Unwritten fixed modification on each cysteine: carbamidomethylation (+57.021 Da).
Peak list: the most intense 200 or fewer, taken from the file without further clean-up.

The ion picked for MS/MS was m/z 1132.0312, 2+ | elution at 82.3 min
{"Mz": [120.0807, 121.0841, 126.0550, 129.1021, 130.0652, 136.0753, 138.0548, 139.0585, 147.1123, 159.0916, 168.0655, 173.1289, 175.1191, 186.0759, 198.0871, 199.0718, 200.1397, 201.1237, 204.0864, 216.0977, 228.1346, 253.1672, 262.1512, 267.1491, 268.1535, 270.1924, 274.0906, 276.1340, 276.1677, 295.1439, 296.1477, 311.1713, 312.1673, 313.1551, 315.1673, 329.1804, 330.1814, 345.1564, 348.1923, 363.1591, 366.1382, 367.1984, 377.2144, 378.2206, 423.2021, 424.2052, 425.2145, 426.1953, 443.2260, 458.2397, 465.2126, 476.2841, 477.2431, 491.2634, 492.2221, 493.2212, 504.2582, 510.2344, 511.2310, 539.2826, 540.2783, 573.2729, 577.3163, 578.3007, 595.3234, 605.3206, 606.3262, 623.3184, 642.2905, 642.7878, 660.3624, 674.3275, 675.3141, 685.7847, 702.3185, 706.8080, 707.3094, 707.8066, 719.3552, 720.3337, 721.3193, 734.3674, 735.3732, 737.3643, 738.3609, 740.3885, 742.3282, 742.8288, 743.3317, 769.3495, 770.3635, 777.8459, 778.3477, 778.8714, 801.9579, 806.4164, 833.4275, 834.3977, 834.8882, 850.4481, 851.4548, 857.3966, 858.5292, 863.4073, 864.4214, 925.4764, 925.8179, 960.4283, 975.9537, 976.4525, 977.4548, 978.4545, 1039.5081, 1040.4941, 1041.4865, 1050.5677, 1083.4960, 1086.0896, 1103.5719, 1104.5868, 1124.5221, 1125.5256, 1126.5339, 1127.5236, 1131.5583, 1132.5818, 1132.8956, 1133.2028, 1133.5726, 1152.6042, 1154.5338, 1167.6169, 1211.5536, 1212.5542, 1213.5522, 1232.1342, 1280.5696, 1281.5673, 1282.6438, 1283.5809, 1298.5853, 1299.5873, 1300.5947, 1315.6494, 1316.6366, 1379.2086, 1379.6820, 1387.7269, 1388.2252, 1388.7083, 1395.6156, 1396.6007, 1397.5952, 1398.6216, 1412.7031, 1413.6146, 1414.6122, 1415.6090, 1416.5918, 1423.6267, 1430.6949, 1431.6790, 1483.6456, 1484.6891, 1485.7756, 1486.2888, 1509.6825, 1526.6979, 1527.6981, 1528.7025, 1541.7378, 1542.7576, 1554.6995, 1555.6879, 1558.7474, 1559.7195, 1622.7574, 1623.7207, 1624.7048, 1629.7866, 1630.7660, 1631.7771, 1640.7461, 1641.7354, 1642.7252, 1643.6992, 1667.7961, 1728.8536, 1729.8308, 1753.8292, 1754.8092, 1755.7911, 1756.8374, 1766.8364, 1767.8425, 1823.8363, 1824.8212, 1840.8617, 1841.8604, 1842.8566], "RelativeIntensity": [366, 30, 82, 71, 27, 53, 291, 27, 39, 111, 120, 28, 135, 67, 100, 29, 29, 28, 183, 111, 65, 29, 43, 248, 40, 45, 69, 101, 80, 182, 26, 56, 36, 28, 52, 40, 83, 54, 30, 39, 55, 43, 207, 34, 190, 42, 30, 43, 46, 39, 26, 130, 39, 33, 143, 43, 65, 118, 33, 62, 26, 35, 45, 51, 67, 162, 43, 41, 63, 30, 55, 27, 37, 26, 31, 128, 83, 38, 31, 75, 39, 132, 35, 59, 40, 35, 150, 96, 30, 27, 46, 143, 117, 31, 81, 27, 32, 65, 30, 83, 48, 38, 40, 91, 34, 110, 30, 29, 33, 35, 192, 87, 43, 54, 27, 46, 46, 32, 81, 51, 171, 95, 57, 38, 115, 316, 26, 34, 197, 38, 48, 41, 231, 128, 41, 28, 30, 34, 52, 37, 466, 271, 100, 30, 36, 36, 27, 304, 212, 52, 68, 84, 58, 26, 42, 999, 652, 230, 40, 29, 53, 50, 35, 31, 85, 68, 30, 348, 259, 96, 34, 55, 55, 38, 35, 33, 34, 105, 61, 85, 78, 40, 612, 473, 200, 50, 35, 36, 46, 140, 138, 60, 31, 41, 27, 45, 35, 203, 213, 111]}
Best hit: FFQSLNIDSSFNEEEVTTR
Assignment confidence: 0.99
Cleavages seen: 17 of 18 | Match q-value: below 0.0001 | Species: Dicentrarchus labrax | Neutral mass: 2262.048 Da | Residues whose order the peaks leave open: none
Peak labels: 120.0807 imm F; 121.0841 imm F 13C; 173.1289 internal-SL-CO; 175.1191 y1; 198.0871 internal-QS-H2O; 200.1397 internal-LN-CO; 201.1237 internal-SL; 216.0977 internal-QS; 228.1346 internal-LN; 267.1491 a2; 268.1535 a2 13C; 276.1340 internal-FQ; 276.1677 y2; 295.1439 b2; 296.1477 b2 13C; 311.1713 internal-QSL-H2O; 315.1673 internal-SLN; 329.1804 internal-QSL; 377.2144 y3; 378.2206 y3 13C; 423.2021 b3; 424.2052 b3 13C; 443.2260 internal-QSLN; 476.2841 y4; 492.2221 b4-H2O; 493.2212 b4-H2O 13C; 510.2344 b4; 595.3234 a5; 605.3206 y5; 606.3262 y5 13C; 623.3184 b5; 719.3552 b6-H2O; 720.3337 b6-NH3; 734.3674 y6; 735.3732 y6 13C; 737.3643 b6; 738.3609 b6 13C; 833.4275 b7-NH3; 850.4481 b7; 851.4548 b7 13C; 863.4073 y7; 960.4283 y8-NH3; 975.9537 y17-H2O²⁺; 976.4525 y17-H2O²⁺ 13C; 977.4548 y8; 978.4545 y8 13C; 1124.5221 y9; 1125.5256 y9 13C; 1126.5339 y9 13C2; 1211.5536 y10; 1212.5542 y10 13C; 1213.5522 y10 13C2; 1280.5696 y11-H2O; 1281.5673 y11-NH3; 1298.5853 y11; 1299.5873 y11 13C; 1300.5947 y11 13C2; 1395.6156 y12-H2O; 1413.6146 y12; 1414.6122 y12 13C; 1415.6090 y12 13C2; 1509.6825 y13-NH3; 1526.6979 y13; 1527.6981 y13 13C; 1528.7025 y13 13C2; 1623.7207 y14-NH3; 1640.7461 y14; 1641.7354 y14 13C; 1642.7252 y14 13C2; 1753.8292 y15; 1823.8363 y16-NH3; 1840.8617 y16; 1841.8604 y16 13C; 1842.8566 y16 13C2

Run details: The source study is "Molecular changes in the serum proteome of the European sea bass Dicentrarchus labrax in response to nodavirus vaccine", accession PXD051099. The sample originates from Dicentrarchus labrax. Experimental condition: material: blood serum. Proteins were digested with trypsin. Analysis was carried out on Orbitrap Exploris 480.